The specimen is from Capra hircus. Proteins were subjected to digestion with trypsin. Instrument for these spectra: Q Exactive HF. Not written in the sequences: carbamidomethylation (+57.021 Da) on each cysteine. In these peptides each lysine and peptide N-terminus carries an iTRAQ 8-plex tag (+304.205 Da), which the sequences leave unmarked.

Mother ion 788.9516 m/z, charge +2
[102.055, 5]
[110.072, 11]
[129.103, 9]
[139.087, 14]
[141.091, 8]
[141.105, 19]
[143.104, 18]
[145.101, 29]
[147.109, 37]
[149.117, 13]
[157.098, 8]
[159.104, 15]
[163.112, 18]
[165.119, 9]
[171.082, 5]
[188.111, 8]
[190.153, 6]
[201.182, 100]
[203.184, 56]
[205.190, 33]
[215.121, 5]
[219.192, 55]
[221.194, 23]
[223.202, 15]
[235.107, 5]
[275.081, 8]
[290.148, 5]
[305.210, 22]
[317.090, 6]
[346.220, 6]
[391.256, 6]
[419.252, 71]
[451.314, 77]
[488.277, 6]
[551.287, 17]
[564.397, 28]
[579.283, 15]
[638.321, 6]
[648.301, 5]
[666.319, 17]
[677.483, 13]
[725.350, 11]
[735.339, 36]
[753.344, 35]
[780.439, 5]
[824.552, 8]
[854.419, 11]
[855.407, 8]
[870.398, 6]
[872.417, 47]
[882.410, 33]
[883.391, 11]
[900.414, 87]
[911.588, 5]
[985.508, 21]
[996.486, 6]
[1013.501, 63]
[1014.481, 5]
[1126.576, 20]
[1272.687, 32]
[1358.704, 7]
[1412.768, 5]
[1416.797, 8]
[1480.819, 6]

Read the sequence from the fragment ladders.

Precursor m/z = 788.9516, charge = 2+, neutral mass = 1575.889 Da.

In the y series, reading runs from the C-terminus and begins at water plus a proton (19.018):
y1 451.314: +432.296 = K(+304.21)
y2 564.397: +113.083 = L/I
y3 677.483: +113.086 = L/I
y4 824.552: +147.069 = F
y5 911.588: +87.036 = S
From the final y ion to the whole peptide (MH+): 665.31 = a stretch that the mass alone does not identify

b ions: N-terminus first, starting mass one proton (1.007):
b1 419.252: +418.245 = N with the terminal +304.21
b2 579.283: +160.031 = C(+57.02)
b3 666.319: +87.036 = S
b4 753.344: +87.025 = S
b5 900.414: +147.070 = F
b6 1013.501: +113.087 = L/I
b7 1126.576: +113.075 = L/I
Taking water and the last b ion from MH+ leaves 432.31 = K(+304.21)

Calculated mass 1575.890 Da; matched peptide NCSSFLIK. The steps do not tell L from I, so the letters chosen there are not shown by the ladders.

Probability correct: 0.99
Assignments:
ion	m/z
int. SF	235.107
tag ion	305.210
a1	391.256
b1	419.252
y1	451.314
a2	551.287
y2	564.397
b2	579.283
a3	638.321
b3-H2O	648.301
b3	666.319
y3	677.483
a4	725.350
b4-H2O	735.339
b4	753.344
precursor-NH3++	780.439
y4	824.552
a5	872.417
b5-H2O	882.410
b5-NH3	883.391
b5	900.414
y5	911.588
a6	985.508
b6-NH3	996.486
b6	1013.501
b7	1126.576